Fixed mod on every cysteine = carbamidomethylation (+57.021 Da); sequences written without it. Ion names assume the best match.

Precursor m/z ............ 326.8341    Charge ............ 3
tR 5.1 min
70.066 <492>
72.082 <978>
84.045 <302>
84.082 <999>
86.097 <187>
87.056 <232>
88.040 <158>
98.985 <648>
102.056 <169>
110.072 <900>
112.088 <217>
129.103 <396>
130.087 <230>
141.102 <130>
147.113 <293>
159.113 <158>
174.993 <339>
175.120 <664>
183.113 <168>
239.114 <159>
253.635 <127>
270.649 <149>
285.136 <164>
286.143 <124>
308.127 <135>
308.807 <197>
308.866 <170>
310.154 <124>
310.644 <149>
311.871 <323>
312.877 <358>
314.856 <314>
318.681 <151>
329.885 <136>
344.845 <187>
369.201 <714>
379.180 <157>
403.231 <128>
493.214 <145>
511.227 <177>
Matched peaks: 72.082 (imm V), 110.072 (imm H), 369.201 (y3), 175.120 (y1), 87.056 (imm N), 112.088 (imm R-NH3), 511.227 (b5), 239.114 (b2), 493.214 (b5-H2O), 310.154 (b3)
Interpretation: HTASNVGHR (confidence 99%)
Formula: C39H63N17O13
Calculated monoisotopic mass: 977.4791 Da
Error: +1.4 ppm
Intensity explained: 36%
Backbone bonds with an ion: 5 of 8
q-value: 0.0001
Protein match: Cyclin-dependent kinase 4 inhibitor C (CDKN2C, P42773)
Location: 125-133
Organism: Homo sapiens
Residues the ladder does not order: H1-T2, S4-N5, G7-H8

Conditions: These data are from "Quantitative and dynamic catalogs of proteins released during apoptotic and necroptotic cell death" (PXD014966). Organism(s): Homo sapiens. Conditions of this sample: time: 7 h; method: label-free. The digesting enzyme was trypsin. Peptide fragmentation: HCD.